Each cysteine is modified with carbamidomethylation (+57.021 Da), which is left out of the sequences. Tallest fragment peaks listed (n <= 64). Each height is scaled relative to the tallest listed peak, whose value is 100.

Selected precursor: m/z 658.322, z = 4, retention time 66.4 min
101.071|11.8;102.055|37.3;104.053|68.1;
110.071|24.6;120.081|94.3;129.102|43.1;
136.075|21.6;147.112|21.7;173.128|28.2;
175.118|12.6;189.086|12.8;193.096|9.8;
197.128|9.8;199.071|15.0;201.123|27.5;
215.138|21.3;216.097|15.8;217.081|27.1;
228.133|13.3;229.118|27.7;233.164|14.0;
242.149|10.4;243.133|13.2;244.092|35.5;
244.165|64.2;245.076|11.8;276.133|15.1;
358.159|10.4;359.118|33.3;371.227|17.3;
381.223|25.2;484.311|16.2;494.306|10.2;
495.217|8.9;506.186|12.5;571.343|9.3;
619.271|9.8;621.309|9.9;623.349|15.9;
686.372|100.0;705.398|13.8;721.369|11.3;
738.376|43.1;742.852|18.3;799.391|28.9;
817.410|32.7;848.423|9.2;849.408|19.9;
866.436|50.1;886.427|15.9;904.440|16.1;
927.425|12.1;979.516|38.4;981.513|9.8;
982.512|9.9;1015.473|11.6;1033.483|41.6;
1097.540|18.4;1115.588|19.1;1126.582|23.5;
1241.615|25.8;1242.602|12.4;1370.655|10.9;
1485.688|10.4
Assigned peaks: 147.11 -> y1 +K | 244.17 -> y2 +P | 381.22 -> y3 +H | 494.31 -> y4 +L | 623.35 -> y5 +E | 738.38 -> y6 +D | 866.44 -> y7 +Q | 979.52 -> y8 +L | 1126.58 -> y9 +F | 1241.62 -> y10 +D | 621.31 -> y10^2+ | 1370.66 -> y11 +E | 742.85 -> y12^2+ +N | 799.39 -> y13^2+ +I | 371.23 -> b3 +KIE | 484.31 -> b4 +I | 571.34 -> b5 +S | 686.37 -> b6 +D | 817.41 -> b7 +M | 904.44 -> b8 +S | 1033.48 -> b9 +E | 129.10 -> y1-18 | 848.42 -> y7-18 | 849.41 -> y7-17 | 886.43 -> b8-18 | 1015.47 -> b9-18 | 173.13 -> IS-28 internal | 189.09 -> SE-28 internal | 199.07 -> SE-18 internal | 201.12 -> IS internal | 215.14 -> IE-28 internal | 216.10 -> NE-28 internal | 217.08 -> SE internal | 228.13 -> IN internal | 242.15 -> LQ internal | 243.13 -> IE internal | 244.09 -> NE internal | 245.08 -> ED internal | 358.16 -> DEL internal | 359.12 -> NED internal | 495.22 -> DELH internal | 506.19 -> NEDF internal | 101.07 -> immonium Q | 102.06 -> immonium E | 104.05 -> immonium M | 110.07 -> immonium H | 120.08 -> immonium F
Sequence: KIEISDMSEINEDFLQDELHPK
Match confidence: confident
PTMs: none; Theoretical neutral mass: 2629.2581 Da; Intensity explained: 84%; Backbone bonds with an ion: 19 of 21; Neutral mass: 2629.259 Da

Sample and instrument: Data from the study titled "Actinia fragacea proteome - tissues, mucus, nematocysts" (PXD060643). Sampled organism(s): Actinia fragacea. Sample details: material: nematocysts; extract: SDT buffer protein extract, trypsin digest. Digestion was done with trypsin. Source instrument: Q Exactive HF.